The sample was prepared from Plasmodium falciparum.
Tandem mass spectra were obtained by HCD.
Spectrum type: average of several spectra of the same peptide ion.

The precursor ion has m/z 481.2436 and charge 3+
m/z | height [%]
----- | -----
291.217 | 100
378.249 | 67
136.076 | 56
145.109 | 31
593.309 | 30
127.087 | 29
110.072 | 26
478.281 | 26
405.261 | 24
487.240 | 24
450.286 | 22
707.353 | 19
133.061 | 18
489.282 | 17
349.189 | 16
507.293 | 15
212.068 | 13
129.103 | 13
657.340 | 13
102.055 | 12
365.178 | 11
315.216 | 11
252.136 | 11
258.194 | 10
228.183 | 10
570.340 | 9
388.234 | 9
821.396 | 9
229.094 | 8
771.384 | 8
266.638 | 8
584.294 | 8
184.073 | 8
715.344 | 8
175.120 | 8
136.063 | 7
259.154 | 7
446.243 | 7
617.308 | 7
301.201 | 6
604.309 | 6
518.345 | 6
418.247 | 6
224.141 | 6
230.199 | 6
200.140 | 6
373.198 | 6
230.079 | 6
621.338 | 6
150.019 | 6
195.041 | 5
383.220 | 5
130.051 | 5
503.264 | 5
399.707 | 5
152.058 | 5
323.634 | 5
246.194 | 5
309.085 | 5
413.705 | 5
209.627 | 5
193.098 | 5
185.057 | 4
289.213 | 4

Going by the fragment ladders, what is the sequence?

Neutral mass 1440.709 Da (precursor m/z 481.2436, 3+).

The y-ion series, read from the C-terminus, with a start of 19.018 (water plus a proton):
y1 291.217: +272.199 = K(+144.10)
y2 378.249: +87.032 = S
y3 507.293: +129.044 = E
y4 621.338: +114.045 = N
Whole peptide (MH+) minus the last y ion: 820.38 = a stretch that the mass alone does not identify

b series | from N-terminus | start H+ (1.007):
b1 258.194: +257.187 = L/I with the terminal +144.10
b2 315.216: +57.022 = G
b3 478.281: +163.065 = Y
b4 593.309: +115.028 = D
b5 707.353: +114.044 = N
b6 821.396: +114.043 = N

With a calculated mass of 1440.709 Da, [+144.1021]-IGYDNNNESK[+144.1021] is the matched peptide. The ladders do not distinguish L from I.

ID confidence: very strong, 99%
Peak identities: 102.055 immonium E; 136.076 immonium Y; 145.109 tag ion; 229.094 internal NN; 230.079 internal DN; 230.199 a1; 258.194 b1; 291.217 y1; 315.216 b2; 378.249 y2; 450.286 a3; 478.281 b3; 489.282 y3-H2O; 507.293 y3; 593.309 b4; 604.309 y4-NH3; 621.338 y4; 707.353 b5; 821.396 b6